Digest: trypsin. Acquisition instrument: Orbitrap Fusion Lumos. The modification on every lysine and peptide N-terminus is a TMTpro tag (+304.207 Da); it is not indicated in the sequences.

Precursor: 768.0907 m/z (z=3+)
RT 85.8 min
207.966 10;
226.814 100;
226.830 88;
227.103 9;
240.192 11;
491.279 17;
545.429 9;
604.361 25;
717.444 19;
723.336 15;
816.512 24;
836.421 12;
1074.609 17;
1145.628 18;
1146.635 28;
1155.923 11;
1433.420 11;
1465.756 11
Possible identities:
1. GELLVDPEPVLLQEYQR, probable
Monoisotopic mass: 2301.2541 Da
Error: -1.7 ppm
Explained intensity: 30%
Cleavages seen: 7 of 16
Measured neutral mass: 2301.250 Da
Order taken from the database: G1-E2, D6-E8, P9-L11, Q13-R17
Annotated peaks:
491.279,b2+
604.361,b3+
717.444,b4+
723.336,y5+
816.512,b5+
836.421,y6+
1145.628,y9+